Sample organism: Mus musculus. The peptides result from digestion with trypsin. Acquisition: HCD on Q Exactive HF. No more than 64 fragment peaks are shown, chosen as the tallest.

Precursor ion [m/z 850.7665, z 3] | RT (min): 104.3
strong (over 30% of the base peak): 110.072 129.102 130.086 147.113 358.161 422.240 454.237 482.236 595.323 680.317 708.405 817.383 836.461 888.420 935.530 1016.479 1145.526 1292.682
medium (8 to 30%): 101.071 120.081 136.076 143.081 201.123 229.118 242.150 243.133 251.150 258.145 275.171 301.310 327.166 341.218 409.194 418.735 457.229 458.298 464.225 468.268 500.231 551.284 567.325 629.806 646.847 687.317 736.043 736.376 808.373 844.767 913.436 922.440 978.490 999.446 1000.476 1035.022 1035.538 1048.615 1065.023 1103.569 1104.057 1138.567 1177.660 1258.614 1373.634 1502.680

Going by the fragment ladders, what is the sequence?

Since the precursor at m/z 850.7665 has charge 3+, its neutral mass is 2549.278 Da.

y ladder, read from the C-terminal end, beginning with water plus a proton (19.018):
y1 147.113: +128.095 = K
y2 275.171: +128.058 = Q
y3 422.240: +147.069 = F
y4 551.284: +129.044 = E
y6 817.383: +266.099 = possibly E + H
y7 888.420: +71.037 = A
y8 1016.479: +128.059 = Q
y9 1145.526: +129.047 = E
y10 1258.614: +113.088 = L/I
y11 1373.634: +115.020 = D
y12 1502.680: +129.046 = E
Step from the final y ion to the whole peptide (MH+): 1047.60 = residues not identified by this step

b ladder, starting at 1.007 for a proton, read from the N-terminus:
b2 143.081: +142.074 = maybe A + A
b? 482.236: +339.155 = residues not identified by this step
b? 595.323: +113.087 = L/I
b? 708.405: +113.082 = L/I
b? 836.461: +128.056 = Q
b? 935.530: +99.069 = V
b? 1048.615: +113.085 = L/I
b? 1177.660: +129.045 = E
b? 1292.682: +115.022 = D

Result: (142.074 Da)(339.155 Da)LLQVLEDLEQA(266.099 Da)EFQK, incomplete where a mass is shown. L stands for leucine or isoleucine, which have the same mass.

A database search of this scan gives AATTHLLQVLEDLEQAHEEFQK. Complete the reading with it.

Gap 142.074 -> AA (142.074)
Gap 339.155 -> TTH (339.154)
Gap 266.099 -> HE (266.102)
Whole peptide: calculated 2549.276 Da, measured 2549.278.

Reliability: 99%
Peaks accounted for:
935.530 → b(9)
836.461 → b(8)
817.383 → y(6)
595.323 → b(6)
147.113 → y(1)
888.420 → y(7)
129.102 → y(1)-H2O
358.161 → int(LED)
708.405 → b(7)
110.072 → Imm-H
482.236 → b(5)
1145.526 → y(9)
1292.682 → b(12)
130.086 → y(1)-NH3
1016.479 → y(8)
454.237 → a(5)
422.240 → y(3)
629.806 → y(10)^2
468.268 → b(9)^2
551.284 → y(4)
978.490 → y(16)^2
101.071 → Imm-Q
201.123 → int(DL-CO)
1373.634 → y(11)
999.446 → y(8)-NH3
1502.680 → y(12)
258.145 → y(2)-NH3
120.081 → Imm-F
1065.023 → b(19)^2
418.735 → b(8)^2
464.225 → b(5)-H2O
1048.615 → b(10)
243.133 → int(LE)
409.194 → y(6)^2
567.325 → a(6)
457.229 → int(VLED)
913.436 → y(15)-NH3^2
327.166 → b(4)-H2O
242.150 → int(LQ)
1103.569 → y(18)^2
275.171 → y(2)
229.118 → int(DL)
646.847 → b(12)^2
251.150 → int(HL)
500.231 → y(8)-NH3^2
1138.567 → b(20)^2
341.218 → int(LQV)
1258.614 → y(10)
1035.022 → y(17)^2
1177.660 → b(11)
143.081 → b(2)
687.317 → y(11)^2
844.767 → p-H2O^3